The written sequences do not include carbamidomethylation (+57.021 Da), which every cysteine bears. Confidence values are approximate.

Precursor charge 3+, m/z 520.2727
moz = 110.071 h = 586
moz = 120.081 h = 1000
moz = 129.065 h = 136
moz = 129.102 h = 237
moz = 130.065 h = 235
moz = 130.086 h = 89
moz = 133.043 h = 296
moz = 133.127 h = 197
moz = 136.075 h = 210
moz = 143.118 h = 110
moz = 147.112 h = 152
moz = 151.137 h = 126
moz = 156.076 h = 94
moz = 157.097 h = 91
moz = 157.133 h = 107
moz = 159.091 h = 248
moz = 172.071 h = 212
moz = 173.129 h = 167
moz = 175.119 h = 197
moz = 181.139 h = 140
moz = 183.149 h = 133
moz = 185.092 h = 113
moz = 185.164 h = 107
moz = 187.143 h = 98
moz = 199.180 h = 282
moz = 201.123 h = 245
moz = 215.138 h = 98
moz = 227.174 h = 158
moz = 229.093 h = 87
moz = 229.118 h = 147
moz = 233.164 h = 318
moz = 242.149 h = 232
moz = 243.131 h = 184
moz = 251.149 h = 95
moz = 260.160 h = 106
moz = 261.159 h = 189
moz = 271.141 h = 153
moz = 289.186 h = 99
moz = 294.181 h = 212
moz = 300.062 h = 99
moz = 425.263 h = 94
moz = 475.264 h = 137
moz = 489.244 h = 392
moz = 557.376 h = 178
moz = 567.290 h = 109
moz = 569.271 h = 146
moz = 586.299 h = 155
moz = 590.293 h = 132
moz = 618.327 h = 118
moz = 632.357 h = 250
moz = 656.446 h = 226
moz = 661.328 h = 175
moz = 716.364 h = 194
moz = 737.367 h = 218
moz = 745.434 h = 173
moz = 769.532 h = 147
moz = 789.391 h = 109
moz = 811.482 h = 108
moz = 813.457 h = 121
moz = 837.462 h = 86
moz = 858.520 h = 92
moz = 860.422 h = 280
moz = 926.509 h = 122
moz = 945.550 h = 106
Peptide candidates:
1) FINNPLAQADWAAK | very strong
Elemental formula: C72H107N19O20
Theoretical neutral mass: 1557.7940 Da
Precursor mass error: +1.5 ppm
Cleavages seen: 10 of 13
Protein: Myosin-9 (MYH9, P35579)
Position in protein: 16-29
Organism: Homo sapiens
Stretches of unproven order: F1-I2
Interpreted peaks: F immonium at 120.081, y1-H2O at 129.102, y1-NH3 at 130.086, y1 at 147.112, W immonium at 159.091, y2-NH3 at 201.123, a2 at 233.164, b2 at 261.159, internal AQA at 271.141, y3 at 289.186, y4 at 475.264, b4 at 489.244, b5-NH3 at 569.271, b5 at 586.299, y5 at 590.293, y6 at 661.328, y7 at 789.391, y8 at 860.422

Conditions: Origin (species): Homo sapiens. Experimental condition: strain: HCA2-hTert; material: primary fibroblasts; genotype: ATG5 knockout; treatment: heavy SILAC labeling (13C6 Arg, 13C6 Lys); time: 4 days of labeling; medium: SILAC MEM with 15% dialyzed FBS; setting: confluent quiescent culture; fraction: 6. Fragmentation: HCD.